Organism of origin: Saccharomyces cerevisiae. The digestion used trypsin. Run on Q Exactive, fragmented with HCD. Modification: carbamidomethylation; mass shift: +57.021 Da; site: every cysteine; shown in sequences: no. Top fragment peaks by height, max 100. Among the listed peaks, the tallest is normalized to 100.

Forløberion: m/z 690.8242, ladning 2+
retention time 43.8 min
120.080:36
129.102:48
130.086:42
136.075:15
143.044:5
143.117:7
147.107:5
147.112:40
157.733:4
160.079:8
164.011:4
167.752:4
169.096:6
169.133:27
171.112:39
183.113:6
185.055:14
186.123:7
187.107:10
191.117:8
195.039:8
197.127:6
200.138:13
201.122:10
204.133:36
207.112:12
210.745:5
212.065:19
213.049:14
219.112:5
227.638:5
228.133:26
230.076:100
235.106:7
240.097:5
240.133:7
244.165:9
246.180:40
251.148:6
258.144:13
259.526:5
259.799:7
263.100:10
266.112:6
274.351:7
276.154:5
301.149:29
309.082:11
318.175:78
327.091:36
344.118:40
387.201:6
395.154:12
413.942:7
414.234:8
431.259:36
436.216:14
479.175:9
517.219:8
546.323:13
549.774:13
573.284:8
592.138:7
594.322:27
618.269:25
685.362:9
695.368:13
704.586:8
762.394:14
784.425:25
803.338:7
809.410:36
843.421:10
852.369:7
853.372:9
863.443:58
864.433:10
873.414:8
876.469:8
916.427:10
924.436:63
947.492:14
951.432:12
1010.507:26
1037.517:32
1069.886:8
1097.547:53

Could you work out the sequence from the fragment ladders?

Given a precursor m/z of 690.8242 and a charge of 2+, the neutral mass equals 1379.634 Da.

y series, read from the C-terminus, beginning at water plus a proton (19.018):
y1 147.112: +128.094 = K
y2 204.133: +57.021 = G
y3 318.175: +114.042 = N
y4 431.259: +113.084 = L/I
y5 594.322: +163.063 = Y
y6 695.368: +101.046 = T
y7 809.410: +114.042 = N
y8 924.436: +115.026 = D
y9 1037.517: +113.081 = L/I
Last y ion to MH+: 343.12 = a gap, left open

b ladder (N-terminus first), start = proton (1.007):
b2 230.076: +229.069 = possibly D + N (order not shown)
b3 344.118: +114.042 = N

What the steps support is [229.069 Da]NLDNTYLNGK; they leave the rest open. Read L as L or I.

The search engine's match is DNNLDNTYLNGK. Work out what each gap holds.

The gap of 229.069 is DN, calculated 229.070.
The peptide's calculated mass is 1379.632 Da.

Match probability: 99%
Assigned peaks: 230.08 = b2; 318.18 = y3; 924.44 = y8; 129.10 = y1-18; 130.09 = y1-17; 344.12 = b3; 147.11 = y1; 204.13 = y2; 431.26 = y4; 809.41 = y7; 327.09 = b3-17; 1037.52 = y9; 301.15 = y3-17; 594.32 = y5; 228.13 = int(NL); 212.07 = b2-18; 136.08 = immonium Y; 213.05 = b2-17; 695.37 = y6; 200.14 = int(NL-28); 187.11 = y2-17; 414.23 = y4-17; 186.12 = y2-18